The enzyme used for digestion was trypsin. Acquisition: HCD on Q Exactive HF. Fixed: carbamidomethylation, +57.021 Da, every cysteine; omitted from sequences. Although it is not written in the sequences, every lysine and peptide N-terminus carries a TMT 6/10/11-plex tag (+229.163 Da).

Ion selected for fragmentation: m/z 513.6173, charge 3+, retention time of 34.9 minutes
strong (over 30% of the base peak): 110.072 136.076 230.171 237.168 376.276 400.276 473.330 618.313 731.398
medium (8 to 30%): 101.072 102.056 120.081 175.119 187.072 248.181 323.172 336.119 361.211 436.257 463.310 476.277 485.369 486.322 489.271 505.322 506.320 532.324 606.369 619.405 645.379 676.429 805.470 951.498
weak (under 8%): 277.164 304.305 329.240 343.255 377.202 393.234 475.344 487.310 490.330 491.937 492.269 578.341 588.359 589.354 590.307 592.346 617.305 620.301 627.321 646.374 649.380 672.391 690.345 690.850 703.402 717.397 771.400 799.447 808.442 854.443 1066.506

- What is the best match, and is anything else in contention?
  MQELYGDPK
Conf.: 99%

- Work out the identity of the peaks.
  376.276 (y1) | 473.330 (y2) | 237.168 (y2^2) | 588.359 (y3) | 645.379 (y4) | 808.442 (y5) | 361.211 (b1) | 489.271 (b2) | 618.313 (b3) | 731.398 (b4) | 1066.506 (b7) | 703.402 (a4) | 336.119 (int. YGD) | 101.072 (Imm-Q) | 102.056 (Imm-E) | 136.076 (Imm-Y) | 230.171 (tag ion)

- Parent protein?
  17S U2 SnRNP complex component HTATSF1 (Htatsf1, A6KSQ2), residues 18 to 26.